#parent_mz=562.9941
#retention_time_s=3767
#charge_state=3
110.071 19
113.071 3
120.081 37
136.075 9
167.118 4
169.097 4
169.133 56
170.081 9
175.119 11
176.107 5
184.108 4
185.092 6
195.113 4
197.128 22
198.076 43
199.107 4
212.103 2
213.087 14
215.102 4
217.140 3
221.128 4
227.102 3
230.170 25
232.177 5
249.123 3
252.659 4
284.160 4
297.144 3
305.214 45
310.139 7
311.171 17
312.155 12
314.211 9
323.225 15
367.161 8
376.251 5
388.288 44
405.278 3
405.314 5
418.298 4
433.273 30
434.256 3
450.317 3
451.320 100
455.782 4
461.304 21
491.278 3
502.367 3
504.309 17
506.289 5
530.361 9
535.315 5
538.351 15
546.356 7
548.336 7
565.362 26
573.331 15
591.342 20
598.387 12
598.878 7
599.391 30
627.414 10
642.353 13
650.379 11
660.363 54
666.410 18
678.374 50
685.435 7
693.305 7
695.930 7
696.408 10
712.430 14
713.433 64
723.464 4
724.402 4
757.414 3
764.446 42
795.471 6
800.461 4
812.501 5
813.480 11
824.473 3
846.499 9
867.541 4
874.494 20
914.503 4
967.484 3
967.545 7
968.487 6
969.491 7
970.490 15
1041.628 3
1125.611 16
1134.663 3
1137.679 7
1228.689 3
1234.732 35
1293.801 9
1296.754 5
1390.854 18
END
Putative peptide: (+304.21)-QASSPVFTNK(+304.21), probability 0.99
Mass error: +0.4 ppm
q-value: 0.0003
Explained peaks: imm(F) (120.081), int SPV (284.160), whole tag (305.214), a1+ (405.278), b1+ (433.273), y1+ (451.320), b2+ (504.309), y2-NH3+ (548.336), y2+ (565.362), b3-H2O+ (573.331), b3+ (591.342), a4+ (650.379), b4-H2O+ (660.363), y3+ (666.410), b4+ (678.374), b5-H2O+ (757.414), y4-H2O+ (795.471), y4+ (813.480), a6+ (846.499), b6+ (874.494)

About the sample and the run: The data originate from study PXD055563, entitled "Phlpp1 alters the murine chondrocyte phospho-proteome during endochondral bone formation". The sample under study is from Mus musculus. Peptides were produced with trypsin as the protease. Acquisition was done on Orbitrap Fusion Lumos.